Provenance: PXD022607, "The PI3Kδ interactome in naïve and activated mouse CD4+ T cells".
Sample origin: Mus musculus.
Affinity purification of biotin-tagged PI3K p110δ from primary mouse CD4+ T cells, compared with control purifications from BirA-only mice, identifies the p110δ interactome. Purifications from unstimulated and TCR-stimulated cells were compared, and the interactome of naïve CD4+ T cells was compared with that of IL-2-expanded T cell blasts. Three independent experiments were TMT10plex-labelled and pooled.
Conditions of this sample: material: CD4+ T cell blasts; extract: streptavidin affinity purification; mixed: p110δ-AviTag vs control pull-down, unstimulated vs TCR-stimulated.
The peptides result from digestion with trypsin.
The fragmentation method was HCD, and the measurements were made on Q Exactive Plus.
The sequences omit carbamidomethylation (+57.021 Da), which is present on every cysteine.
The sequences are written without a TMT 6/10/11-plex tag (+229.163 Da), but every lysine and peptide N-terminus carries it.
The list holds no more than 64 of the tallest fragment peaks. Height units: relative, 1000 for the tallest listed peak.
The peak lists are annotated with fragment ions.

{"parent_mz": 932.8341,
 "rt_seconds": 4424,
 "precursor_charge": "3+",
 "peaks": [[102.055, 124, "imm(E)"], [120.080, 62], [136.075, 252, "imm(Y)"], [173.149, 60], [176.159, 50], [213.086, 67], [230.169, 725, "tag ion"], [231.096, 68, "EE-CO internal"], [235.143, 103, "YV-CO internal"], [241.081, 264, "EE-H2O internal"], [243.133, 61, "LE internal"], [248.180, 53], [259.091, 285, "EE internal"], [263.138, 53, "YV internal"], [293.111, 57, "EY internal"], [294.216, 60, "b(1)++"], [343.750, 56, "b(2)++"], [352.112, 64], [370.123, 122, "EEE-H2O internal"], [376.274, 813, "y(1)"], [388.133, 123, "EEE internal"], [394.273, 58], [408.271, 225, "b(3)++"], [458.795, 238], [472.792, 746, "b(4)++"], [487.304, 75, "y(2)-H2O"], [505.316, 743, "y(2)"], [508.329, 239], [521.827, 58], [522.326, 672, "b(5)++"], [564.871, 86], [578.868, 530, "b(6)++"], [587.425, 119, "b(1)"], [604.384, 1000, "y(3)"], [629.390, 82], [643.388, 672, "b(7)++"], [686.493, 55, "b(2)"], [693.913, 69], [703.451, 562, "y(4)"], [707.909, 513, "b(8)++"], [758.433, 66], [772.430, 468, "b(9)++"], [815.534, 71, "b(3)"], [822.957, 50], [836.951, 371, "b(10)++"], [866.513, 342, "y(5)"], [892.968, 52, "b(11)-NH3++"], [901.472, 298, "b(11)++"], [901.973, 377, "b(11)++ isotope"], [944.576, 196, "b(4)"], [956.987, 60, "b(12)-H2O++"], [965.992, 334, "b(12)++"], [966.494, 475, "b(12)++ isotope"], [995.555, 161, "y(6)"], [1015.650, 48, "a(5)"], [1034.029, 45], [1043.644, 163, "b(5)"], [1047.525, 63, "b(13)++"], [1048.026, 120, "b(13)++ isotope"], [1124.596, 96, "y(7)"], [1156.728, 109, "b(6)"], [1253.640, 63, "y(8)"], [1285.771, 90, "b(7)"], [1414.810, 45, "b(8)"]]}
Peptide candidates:
- KVEEVLEEEEEEYVVEK, 99%
Mods: only the fixed ones | Monoisotopic mass: 2795.4937 Da | Precursor error: -4.7 ppm | Matched intensity: 91% | Bonds covered: 16 of 16 | Protein: Chromobox protein homolog 1 (Cbx1, P83917) | Position in protein: 9-25 | Stretches of unproven order: none